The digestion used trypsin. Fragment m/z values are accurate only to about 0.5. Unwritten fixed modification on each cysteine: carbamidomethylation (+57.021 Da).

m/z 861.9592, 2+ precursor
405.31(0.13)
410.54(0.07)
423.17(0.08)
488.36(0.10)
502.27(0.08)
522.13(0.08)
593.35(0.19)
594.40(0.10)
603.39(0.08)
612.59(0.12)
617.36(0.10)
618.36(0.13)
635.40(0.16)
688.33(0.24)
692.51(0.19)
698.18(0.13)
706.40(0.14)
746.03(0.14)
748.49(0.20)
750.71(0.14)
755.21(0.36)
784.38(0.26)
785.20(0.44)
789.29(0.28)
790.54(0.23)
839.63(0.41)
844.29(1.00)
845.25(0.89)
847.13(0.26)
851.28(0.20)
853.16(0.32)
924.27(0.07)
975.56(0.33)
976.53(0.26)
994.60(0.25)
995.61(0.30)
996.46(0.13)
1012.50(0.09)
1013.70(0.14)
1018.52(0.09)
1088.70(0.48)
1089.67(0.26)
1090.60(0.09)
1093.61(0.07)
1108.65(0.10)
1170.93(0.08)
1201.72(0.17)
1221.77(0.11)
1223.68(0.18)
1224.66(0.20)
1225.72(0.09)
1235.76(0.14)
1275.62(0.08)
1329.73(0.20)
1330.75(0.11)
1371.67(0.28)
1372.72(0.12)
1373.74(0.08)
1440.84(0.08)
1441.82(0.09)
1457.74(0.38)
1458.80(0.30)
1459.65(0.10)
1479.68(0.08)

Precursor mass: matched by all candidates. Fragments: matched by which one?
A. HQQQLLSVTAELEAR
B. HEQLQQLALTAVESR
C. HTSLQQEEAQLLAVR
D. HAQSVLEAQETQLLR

A = HQQQLLSVTAELEAR. The b and y ions that match come to 14 for A, 1 for B, 0 for C and 1 for D.

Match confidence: very strong
Marked peaks: 1088.70: y10; 1457.74: y13; 975.56: y9; 853.16: p-H2O^2+; 1458.80: y13 iso1; 789.29: y7; 976.53: y9 iso1; 1089.67: y10 iso1; 688.33: y6; 748.49: b6; 1329.73: y12; 1201.72: y11; 635.40: b5; 1235.76: b11; 618.36: b5-NH3; 617.36: y5; 488.36: y4; 1441.82: y13-NH3 iso1; 1018.52: b9-NH3; 522.13: b4; 1440.84: y13-NH3